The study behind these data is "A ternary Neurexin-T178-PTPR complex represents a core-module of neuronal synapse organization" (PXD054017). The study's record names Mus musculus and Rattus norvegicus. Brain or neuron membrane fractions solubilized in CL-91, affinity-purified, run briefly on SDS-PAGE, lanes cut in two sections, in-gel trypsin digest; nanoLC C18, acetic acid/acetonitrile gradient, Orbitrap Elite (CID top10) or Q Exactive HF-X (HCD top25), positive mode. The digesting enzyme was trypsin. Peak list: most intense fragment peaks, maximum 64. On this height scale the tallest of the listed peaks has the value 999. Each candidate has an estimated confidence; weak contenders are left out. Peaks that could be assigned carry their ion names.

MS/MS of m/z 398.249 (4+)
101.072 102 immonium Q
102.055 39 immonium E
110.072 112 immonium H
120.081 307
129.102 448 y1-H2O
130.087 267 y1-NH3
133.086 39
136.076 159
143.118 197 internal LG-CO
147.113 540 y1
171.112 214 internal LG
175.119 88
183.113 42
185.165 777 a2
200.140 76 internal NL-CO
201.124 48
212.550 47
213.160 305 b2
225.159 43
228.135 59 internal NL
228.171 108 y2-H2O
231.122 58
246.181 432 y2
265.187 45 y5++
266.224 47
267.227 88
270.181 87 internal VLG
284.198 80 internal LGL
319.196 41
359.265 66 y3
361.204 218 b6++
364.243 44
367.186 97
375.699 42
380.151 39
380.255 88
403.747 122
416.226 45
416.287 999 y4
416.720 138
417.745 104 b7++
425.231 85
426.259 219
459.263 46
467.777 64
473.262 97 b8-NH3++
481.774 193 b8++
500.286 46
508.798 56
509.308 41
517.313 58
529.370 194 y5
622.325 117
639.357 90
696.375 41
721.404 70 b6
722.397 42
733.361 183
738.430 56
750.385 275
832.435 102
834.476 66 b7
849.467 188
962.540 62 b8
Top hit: IVKEHNLQVLGLVK
ID confidence: confident
Modified residues: none
Formula: C73H128N20O19
Intensity explained: 64%
Bonds covered: 9 of 13
Precursor neutral mass: 1588.967 Da
Stretches of unproven order: I1-V2, K3-N6